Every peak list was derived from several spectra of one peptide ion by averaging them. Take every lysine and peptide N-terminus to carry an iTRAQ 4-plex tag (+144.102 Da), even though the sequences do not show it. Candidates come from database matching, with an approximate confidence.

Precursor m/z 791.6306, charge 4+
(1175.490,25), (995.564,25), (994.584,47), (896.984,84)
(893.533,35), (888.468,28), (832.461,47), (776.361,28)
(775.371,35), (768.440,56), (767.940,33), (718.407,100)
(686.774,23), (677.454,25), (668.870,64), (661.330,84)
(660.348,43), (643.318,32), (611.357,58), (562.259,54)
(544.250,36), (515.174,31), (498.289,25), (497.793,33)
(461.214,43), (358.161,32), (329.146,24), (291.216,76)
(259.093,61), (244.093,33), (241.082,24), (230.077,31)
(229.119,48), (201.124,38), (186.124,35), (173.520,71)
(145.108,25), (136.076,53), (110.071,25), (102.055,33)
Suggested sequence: NSNTVDS(ph)SENVEEVVDNLTSEKNK
Assignment confidence: 0.55
Competing matches: NSNTVDSS(ph)ENVEEVVDNLTSEKNK (prob. 0.45)
Ion assignments (best match):
ion	m/z
y1	291.216
y3	677.454
y5	893.533
y6	994.584
y6 2+	497.793
y8 2+	611.357
y9 2+	668.870
y10 2+	718.407
y11 2+	767.940
y12 2+	832.461
y13 2+	896.984
b5	660.348
b6	775.371
y13-NH3 2+	888.468
b4-NH3	544.250
b5-NH3	643.318
internal-TV	201.124
internal-VE	229.119
internal-DN	230.077
internal-EE-H2O	241.082
internal-EN	244.093
internal-EE	259.093
internal-VDN	329.146
internal-VEE	358.161
imm(E)	102.055
intact tag	145.108
y6 2+ isotope	498.289
y11 2+ isotope	768.440
b6 isotope	776.361

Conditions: The material is from Plasmodium falciparum. Fragmentation mode: HCD.